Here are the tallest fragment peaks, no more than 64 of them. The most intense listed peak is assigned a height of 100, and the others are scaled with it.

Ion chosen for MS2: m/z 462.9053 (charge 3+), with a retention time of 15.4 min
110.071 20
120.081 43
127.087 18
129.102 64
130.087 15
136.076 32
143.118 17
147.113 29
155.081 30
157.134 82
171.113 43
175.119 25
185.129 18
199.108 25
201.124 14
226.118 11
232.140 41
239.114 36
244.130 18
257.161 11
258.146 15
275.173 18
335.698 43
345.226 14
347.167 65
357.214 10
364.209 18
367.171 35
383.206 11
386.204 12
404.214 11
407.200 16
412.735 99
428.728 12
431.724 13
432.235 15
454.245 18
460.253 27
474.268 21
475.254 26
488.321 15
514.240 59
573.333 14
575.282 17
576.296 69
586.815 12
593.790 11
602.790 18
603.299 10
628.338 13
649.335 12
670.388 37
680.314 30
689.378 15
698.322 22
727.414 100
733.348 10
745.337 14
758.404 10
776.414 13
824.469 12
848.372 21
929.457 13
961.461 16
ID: THQFPSLTAEQK (confidence 99%)
Mods: none; Molecular formula: C61H95N17O20; Error: +0.1 ppm
Annotation:
110.071 20 imm H
120.081 43 imm F
127.087 18 n/a
129.102 64 y1-H2O
130.087 15 y1-NH3
136.076 32 n/a
143.118 17 n/a
147.113 29 y1
155.081 30 n/a
157.134 82 n/a
171.113 43 n/a
175.119 25 n/a
185.129 18 n/a
199.108 25 n/a
201.124 14 n/a
226.118 11 n/a
232.140 41 n/a
239.114 36 b2
244.130 18 n/a
257.161 11 y2-H2O
258.146 15 y2-NH3
275.173 18 y2
335.698 43 n/a
345.226 14 n/a
347.167 65 n/a
357.214 10 n/a
364.209 18 n/a
367.171 35 b3
383.206 11 n/a
386.204 12 y3-H2O
404.214 11 y3
407.200 16 n/a
412.735 99 n/a
428.728 12 y8-NH3++
431.724 13 n/a
432.235 15 n/a
454.245 18 n/a
460.253 27 n/a
474.268 21 n/a
475.254 26 y4
488.321 15 n/a
514.240 59 b4
573.333 14 n/a
575.282 17 n/a
576.296 69 y5
586.815 12 n/a
593.790 11 n/a
602.790 18 n/a
603.299 10 n/a
628.338 13 n/a
649.335 12 n/a
670.388 37 n/a
680.314 30 b6-H2O
689.378 15 y6
698.322 22 b6
727.414 100 n/a
733.348 10 n/a
745.337 14 n/a
758.404 10 y7-H2O
776.414 13 y7
824.469 12 n/a
848.372 21 n/a
929.457 13 n/a
961.461 16 n/a
Likely also present: TPGPVEGLR, charge 2, m/z 463.26; its peaks: y1 175.12, b2 199.11, y3 345.23, y4 474.27, y5 573.33, y6 670.39, y7 727.41

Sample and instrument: The specimen is from Scophthalmus maximus. Enzyme: trypsin. Instrument: Q Exactive HF, HCD.